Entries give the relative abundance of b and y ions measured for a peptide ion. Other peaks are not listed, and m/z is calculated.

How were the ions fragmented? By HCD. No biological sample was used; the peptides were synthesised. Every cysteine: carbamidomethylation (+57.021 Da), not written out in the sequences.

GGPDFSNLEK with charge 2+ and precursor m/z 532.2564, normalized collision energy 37
115.050|10 (b(2));
147.113|39 (y(1));
212.103|10 (b(3));
276.155|32 (y(2));
327.130|13 (b(4));
369.195|1 (y(6)^2);
389.239|24 (y(3));
474.198|2 (b(5));
475.235|70 (y(8)^2);
503.282|21 (y(4));
503.746|2 (y(9)^2);
561.230|10 (b(6));
590.314|66 (y(5));
737.383|79 (y(6));
788.357|1 (b(8));
852.410|100 (y(7));
949.463|8 (y(8));
1006.484|1 (y(9))

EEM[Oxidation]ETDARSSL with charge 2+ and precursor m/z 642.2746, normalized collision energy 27
132.102|19 (y(1));
219.134|22 (y(2));
406.128|21 (b(3));
462.267|31 (y(4));
513.232|22 (y(9)^2);
533.304|60 (y(5));
648.331|89 (y(6));
749.379|100 (y(7));
878.421|68 (y(8))

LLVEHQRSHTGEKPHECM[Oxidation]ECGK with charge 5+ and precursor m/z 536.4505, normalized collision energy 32
147.113|19 (y(1));
204.134|16 (y(2));
227.175|56 (b(2));
364.165|29 (y(3));
526.883|12 (y(13)^3);
582.218|27 (y(9)^2);
653.614|12 (y(16)^3);
696.300|42 (y(17)^3);
739.297|21 (y(12)^2);
741.986|60 (y(18)^3);
785.000|100 (y(19)^3);
789.821|22 (y(13)^2);
818.023|19 (y(20)^3);
1163.428|12 (y(9))

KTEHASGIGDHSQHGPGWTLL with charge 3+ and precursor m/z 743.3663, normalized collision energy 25
132.102|26 (y(1));
230.150|13 (b(2));
245.186|96 (y(2));
346.234|25 (y(3));
359.193|14 (b(3));
412.717|6 (b(8)^2);
496.251|19 (b(4));
567.270|44 (b(11)^2);
610.786|16 (b(12)^2);
616.812|7 (y(11)^2);
654.321|7 (b(6));
674.816|14 (b(13)^2);
686.387|26 (y(6));
771.856|52 (b(15)^2);
824.426|10 (b(8));
831.405|12 (y(16)^2);
848.893|52 (b(17)^2);
866.924|14 (y(17)^2);
880.468|9 (y(8));
935.453|19 (y(18)^2);
941.933|100 (b(18)^2);
992.456|80 (b(19)^2);
996.474|27 (b(10));
999.974|14 (y(19)^2);
1048.999|19 (b(20)^2);
1050.498|25 (y(20)^2);
1095.558|10 (y(10))

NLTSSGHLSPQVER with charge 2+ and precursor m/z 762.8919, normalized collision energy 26
175.119|13 (y(1));
228.134|37 (b(2));
483.262|16 (y(8)^2);
555.289|15 (y(10)^2);
598.805|34 (y(11)^2);
628.341|68 (y(5));
649.328|100 (y(12)^2);
697.326|45 (b(7));
715.373|93 (y(6));
810.410|43 (b(8));
828.457|53 (y(7));
897.442|33 (b(9));
965.516|23 (y(8));
1022.538|29 (y(9));
1109.570|34 (y(10));
1196.602|47 (y(11));
1297.650|41 (y(12));
1350.665|15 (b(13))

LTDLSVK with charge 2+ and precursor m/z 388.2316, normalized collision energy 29
147.113|19 (y(1));
215.139|13 (b(2));
246.181|19 (y(2));
330.166|8 (b(3));
331.690|1 (y(6)^2);
333.213|27 (y(3));
446.297|31 (y(4));
561.324|59 (y(5));
662.372|100 (y(6))

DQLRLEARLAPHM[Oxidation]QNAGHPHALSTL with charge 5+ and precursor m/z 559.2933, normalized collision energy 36
132.102|100 (y(1));
233.150|17 (y(2));
244.093|8 (b(2));
389.560|3 (b(10)^3);
467.597|23 (b(12)^3);
491.775|6 (b(8)^2);
513.278|3 (b(4));
516.609|13 (b(13)^3);
548.317|2 (b(9)^2);
559.295|80 (b(14)^3);
583.836|19 (b(10)^2);
597.309|16 (b(15)^3);
626.362|3 (b(5));
632.362|13 (b(11)^2);
639.995|10 (b(17)^3);
680.018|3 (y(19)^3);
685.682|27 (b(18)^3);
700.891|33 (b(12)^2);
738.414|4 (y(7));
755.405|18 (b(6));
763.719|5 (b(20)^3);
774.409|4 (b(13)^2);
787.398|7 (b(21)^3);
959.489|12 (b(17)^2);
1028.019|4 (b(18)^2)

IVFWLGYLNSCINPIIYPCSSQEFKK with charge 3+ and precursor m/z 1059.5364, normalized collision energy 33
147.113|12 (y(1));
213.160|57 (b(2));
275.208|6 (y(2));
276.163|9 (y(4)^2);
360.228|40 (b(3));
546.307|20 (b(4));
551.319|8 (y(4));
555.766|28 (y(9)^2);
637.298|9 (y(10)^2);
659.392|9 (b(5));
679.377|6 (y(5));
766.409|14 (y(6));
853.441|16 (y(7));
879.476|7 (b(7));
912.472|7 (y(15)^2);
1013.472|15 (y(8));
1110.525|100 (y(9));
1273.588|60 (y(10));
1386.672|20 (y(11));
1596.809|31 (y(13))